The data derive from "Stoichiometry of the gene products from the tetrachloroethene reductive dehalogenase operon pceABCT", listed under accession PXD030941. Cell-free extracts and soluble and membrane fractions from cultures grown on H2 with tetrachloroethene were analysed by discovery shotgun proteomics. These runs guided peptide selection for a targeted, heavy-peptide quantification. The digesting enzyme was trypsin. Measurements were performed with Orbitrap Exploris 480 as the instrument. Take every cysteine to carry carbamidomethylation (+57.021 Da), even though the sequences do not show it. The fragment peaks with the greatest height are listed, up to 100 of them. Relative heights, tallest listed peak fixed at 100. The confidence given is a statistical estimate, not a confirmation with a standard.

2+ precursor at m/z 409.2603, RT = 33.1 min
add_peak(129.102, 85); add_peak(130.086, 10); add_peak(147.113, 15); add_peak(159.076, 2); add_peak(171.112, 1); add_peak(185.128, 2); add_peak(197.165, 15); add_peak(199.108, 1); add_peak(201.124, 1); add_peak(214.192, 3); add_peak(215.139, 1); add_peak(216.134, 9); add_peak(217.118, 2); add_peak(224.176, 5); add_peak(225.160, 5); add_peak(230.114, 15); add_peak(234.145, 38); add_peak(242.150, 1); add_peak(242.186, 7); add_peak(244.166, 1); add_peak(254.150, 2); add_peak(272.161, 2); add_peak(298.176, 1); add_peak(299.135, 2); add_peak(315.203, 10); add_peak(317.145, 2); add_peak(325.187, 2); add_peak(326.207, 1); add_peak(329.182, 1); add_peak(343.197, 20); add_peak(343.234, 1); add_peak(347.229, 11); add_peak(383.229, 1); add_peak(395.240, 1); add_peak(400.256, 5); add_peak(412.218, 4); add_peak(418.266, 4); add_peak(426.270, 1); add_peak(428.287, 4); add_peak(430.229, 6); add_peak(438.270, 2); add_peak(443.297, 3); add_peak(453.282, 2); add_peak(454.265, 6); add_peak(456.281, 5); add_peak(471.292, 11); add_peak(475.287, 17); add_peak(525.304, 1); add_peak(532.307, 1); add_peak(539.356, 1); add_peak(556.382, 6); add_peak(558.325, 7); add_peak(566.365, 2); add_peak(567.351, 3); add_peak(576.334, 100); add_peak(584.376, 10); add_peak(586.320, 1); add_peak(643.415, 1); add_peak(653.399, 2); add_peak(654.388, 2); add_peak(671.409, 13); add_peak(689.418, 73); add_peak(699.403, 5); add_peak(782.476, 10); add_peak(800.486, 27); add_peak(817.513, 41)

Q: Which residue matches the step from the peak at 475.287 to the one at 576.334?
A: Here the gap is 101.047, a match for threonine (T) with its residue mass of 101.048.

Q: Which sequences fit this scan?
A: KLTGAISK
Estimated confidence: very strong

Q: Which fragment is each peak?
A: 129.102 is y1-H2O, 130.086 is y1-NH3, 147.113 is y1, 159.076 is TG internal, 185.128 is AI internal, 201.124 is y4-NH3^2+, 214.192 is a2, 215.139 is LT internal, 216.134 is y2-H2O, 217.118 is y2-NH3, 224.176 is b2-H2O, 225.160 is b2-NH3, 230.114 is TGA internal, 234.145 is y2, 242.150 is GAI internal, 242.186 is b2, 254.150 is LTG-H2O internal, 272.161 is LTG internal, 326.207 is b3-NH3, 329.182 is GAIS internal, 343.197 is LTGA internal, 343.234 is b3, 347.229 is y3, 383.229 is b4-NH3, 400.256 is b4, 418.266 is y4, 443.297 is a5, 453.282 is b5-H2O, 454.265 is b5-NH3, 471.292 is b5, 475.287 is y5, 556.382 is a6, 558.325 is y6-H2O, 566.365 is b6-H2O, 567.351 is b6-NH3, 576.334 is y6, 584.376 is b6, 643.415 is a7, 653.399 is b7-H2O, 654.388 is b7-NH3, 671.409 is b7, 689.418 is y7, 817.513 is p